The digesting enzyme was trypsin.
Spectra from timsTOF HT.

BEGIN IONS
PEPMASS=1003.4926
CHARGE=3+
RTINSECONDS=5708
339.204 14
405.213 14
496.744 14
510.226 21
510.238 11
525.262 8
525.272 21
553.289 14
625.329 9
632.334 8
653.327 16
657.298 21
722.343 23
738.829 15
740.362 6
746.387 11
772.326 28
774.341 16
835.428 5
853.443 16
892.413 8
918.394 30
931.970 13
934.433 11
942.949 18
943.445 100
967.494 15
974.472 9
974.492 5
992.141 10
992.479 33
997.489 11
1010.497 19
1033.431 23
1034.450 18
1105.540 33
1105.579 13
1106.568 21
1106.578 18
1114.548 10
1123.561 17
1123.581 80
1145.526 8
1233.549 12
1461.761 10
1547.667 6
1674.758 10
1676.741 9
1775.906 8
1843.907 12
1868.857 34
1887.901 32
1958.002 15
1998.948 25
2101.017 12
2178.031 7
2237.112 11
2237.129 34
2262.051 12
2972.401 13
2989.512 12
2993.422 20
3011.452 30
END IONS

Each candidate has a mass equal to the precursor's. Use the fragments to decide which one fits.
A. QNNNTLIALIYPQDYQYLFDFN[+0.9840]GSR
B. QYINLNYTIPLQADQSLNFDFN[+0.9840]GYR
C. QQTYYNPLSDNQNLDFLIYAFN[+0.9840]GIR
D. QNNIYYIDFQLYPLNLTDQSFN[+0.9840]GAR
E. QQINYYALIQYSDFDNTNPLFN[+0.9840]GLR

B, that is, QYINLNYTIPLQADQSLNFDFN[+0.9840]GYR. Count of matched b and y ions: 0 for A, 18 for B, 0 for C, 0 for D and 0 for E.

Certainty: fairly high, 95%
Fragment annotation:
m/z 510.226: y4
m/z 657.298: y5
m/z 772.326: y6
m/z 1033.431: y8
m/z 1233.549: y10
m/z 738.829: y12++
m/z 1547.667: y13
m/z 774.341: y13++
m/z 943.445: y16++
m/z 1998.948: y17
m/z 405.213: b3
m/z 632.334: b5
m/z 746.387: b6
m/z 1010.497: b8
m/z 1123.581: b9
m/z 1461.761: b12
m/z 1775.906: b15
m/z 2237.129: b19
m/z 1868.857: y16-NH3
m/z 934.433: y16-H2O++
m/z 892.413: b7-NH3
m/z 992.479: b8-H2O
m/z 1105.579: b9-H2O
m/z 1106.568: b9-NH3
m/z 1958.002: b17-H2O
m/z 997.489: p-H2O+++
m/z 339.204: internal PLQ
m/z 653.327: internal PLQADQ
m/z 1106.578: b9-H2O 13C